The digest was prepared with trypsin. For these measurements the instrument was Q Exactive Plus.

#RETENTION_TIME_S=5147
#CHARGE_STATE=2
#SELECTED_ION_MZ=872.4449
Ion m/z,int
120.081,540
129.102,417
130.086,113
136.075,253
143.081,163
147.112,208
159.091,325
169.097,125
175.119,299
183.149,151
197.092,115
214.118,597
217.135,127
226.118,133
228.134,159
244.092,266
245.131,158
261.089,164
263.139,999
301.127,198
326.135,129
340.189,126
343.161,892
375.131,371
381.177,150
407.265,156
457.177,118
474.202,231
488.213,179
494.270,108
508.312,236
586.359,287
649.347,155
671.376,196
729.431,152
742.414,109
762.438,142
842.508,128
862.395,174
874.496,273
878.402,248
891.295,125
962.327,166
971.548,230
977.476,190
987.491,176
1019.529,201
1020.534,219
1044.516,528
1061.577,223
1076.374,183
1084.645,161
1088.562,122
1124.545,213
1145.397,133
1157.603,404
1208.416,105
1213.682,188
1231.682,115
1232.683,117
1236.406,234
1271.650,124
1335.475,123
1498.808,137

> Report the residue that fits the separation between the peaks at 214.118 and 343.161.
For a gap of 129.043, the match is glutamate (E), with residue mass 129.043.

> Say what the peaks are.
* 147.11 = y1
* 407.27 = y3
* 508.31 = y4
* 671.38 = y5
* 742.41 = y6
* 987.49 = y9
* 1044.52 = y10
* 1157.60 = y11
* 214.12 = b2
* 343.16 = b3
* 474.20 = b4
* 129.10 = y1-18
* 130.09 = y1-17
* 197.09 = b2-17
* 326.14 = b3-17
* 457.18 = b4-17
* 228.13 = IGG internal
* 375.13 = NEM internal
* 120.08 = imm. F
* 136.08 = imm. Y

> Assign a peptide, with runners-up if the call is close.
VNEMIIGGGMAYTFLK (0.99)

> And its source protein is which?
Phosphoglycerate kinase (JEQ12_010433, A0A835ZQ49), residues 548 to 563; number of other genes with the same peptide: 1.